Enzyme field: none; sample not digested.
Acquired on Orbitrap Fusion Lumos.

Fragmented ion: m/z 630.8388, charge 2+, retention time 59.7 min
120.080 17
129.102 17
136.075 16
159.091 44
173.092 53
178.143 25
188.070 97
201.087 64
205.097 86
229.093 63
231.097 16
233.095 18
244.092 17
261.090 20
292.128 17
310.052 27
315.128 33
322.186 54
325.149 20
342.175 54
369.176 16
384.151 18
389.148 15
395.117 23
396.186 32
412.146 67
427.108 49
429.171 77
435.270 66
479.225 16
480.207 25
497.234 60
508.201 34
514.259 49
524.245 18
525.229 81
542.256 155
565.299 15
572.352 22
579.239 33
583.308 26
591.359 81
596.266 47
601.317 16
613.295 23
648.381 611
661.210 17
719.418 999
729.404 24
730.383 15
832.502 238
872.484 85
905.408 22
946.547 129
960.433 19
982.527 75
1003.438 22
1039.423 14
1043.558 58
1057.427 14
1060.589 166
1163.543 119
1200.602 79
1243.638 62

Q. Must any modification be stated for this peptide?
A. Modifications to report: none.

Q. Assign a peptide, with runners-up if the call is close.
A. AENNLAGGVLRF (99%)

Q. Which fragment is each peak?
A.
m/z 322.186: y2 +RF
m/z 435.270: y3 +L
m/z 591.359: y5 +GV
m/z 648.381: y6 +G
m/z 719.418: y7 +A
m/z 832.502: y8 +L
m/z 946.547: y9 +N
m/z 1060.589: y10 +N
m/z 201.087: b2 +AE
m/z 315.128: b3 +N
m/z 429.171: b4 +N
m/z 542.256: b5 +L
m/z 613.295: b6 +A
m/z 1043.558: y10-NH3
m/z 412.146: b4-NH3
m/z 524.245: b5-H2O
m/z 525.229: b5-NH3
m/z 596.266: b6-NH3
m/z 173.092: a2
m/z 514.259: a5
m/z 229.093: internal NN
m/z 244.092: internal EN
m/z 342.175: internal NNL
m/z 120.080: immonium F

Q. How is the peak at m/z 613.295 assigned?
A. The ion b6 gives the peak at m/z 613.295; it corresponds to the first 6 residues (AENNLA), charge 1+.

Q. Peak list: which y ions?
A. y2, y3, y5, y6, y7, y8, y9 and y10.

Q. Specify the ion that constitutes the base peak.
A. m/z 719.418 is labelled y7, which refers to the last 7 residues (AGGVLRF), charge 1+.